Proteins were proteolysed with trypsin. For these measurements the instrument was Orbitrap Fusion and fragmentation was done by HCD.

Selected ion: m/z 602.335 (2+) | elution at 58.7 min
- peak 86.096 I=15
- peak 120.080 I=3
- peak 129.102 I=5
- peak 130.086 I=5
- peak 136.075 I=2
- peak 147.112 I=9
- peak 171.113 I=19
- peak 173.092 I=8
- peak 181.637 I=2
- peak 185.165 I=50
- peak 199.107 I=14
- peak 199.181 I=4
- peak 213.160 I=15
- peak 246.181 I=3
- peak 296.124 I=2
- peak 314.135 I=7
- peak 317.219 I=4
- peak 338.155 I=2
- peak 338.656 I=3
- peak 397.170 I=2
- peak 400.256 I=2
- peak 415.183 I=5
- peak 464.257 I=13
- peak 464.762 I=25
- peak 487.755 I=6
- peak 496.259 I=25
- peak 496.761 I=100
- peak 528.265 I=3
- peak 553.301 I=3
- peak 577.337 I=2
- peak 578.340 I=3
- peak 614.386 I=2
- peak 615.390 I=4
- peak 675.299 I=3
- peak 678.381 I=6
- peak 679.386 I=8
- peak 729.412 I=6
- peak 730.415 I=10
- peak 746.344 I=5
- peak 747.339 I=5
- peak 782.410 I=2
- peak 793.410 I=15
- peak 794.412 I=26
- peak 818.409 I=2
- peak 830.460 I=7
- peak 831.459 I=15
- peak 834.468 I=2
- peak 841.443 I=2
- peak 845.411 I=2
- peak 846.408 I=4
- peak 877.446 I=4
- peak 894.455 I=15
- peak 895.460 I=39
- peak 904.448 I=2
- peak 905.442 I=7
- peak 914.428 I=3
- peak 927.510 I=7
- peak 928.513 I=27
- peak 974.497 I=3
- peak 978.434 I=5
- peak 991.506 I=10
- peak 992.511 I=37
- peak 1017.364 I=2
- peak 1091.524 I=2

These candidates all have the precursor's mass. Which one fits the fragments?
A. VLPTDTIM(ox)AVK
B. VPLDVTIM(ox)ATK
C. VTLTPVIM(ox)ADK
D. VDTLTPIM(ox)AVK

A, peptide VLPTDTIM(ox)AVK. Ion types: b and y; matched: 11 for A, 2 for B, 1 for C and 5 for D.

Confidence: 99%
Interpreted peaks: 185.165 a(2) | 496.259 y(9)^2 | 793.410 y(7) | 213.160 b(2) | 86.096 L/I immonium | 894.455 y(8) | 464.257 y(4) | 991.506 y(9) | 147.112 y(1) | 314.135 int(PTD) | 830.460 y(8)-CH4SO | 927.510 y(9)-CH4SO | 729.412 y(7)-CH4SO | 678.381 y(6) | 129.102 y(1)-H2O | 130.086 y(1)-NH3 | 415.183 int(PTDT) | 317.219 y(3) | 528.265 int(PTDTI) | 675.299 int(PTDTIM(ox)) | 246.181 y(2) | 577.337 y(5) | 400.256 y(4)-CH4SO | 614.386 y(6)-CH4SO | 296.124 int(PTD-H2O)